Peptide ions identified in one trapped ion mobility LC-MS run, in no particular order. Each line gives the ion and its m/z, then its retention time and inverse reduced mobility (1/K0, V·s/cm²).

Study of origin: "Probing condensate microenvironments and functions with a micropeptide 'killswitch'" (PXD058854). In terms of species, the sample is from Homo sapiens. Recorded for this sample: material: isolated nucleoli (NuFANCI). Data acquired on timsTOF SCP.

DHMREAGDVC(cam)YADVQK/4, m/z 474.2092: 18.4 min, 1/K0 0.761
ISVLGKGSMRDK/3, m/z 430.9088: 17.0 min, 1/K0 0.724
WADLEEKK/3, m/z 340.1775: 17.1 min, 1/K0 0.680
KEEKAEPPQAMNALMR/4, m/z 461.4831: 26.3 min, 1/K0 0.786
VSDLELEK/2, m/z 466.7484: 19.8 min, 1/K0 0.795
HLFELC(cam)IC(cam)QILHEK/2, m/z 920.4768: 46.2 min, 1/K0 1.111
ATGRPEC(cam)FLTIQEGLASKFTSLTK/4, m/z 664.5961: 49.8 min, 1/K0 0.943
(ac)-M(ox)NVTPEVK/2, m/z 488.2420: 20.3 min, 1/K0 0.811
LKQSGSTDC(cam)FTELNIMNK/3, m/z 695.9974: 29.4 min, 1/K0 0.929
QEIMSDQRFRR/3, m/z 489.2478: 16.7 min, 1/K0 0.739
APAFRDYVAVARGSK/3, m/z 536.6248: 26.9 min, 1/K0 0.825
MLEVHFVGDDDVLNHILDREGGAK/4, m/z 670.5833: 48.7 min, 1/K0 0.877
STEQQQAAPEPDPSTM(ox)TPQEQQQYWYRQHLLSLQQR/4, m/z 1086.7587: 38.4 min, 1/K0 0.966
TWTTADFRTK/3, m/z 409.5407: 24.5 min, 1/K0 0.720
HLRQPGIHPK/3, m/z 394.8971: 11.3 min, 1/K0 0.759
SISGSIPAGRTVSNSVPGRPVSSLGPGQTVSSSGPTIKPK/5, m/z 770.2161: 32.2 min, 1/K0 1.102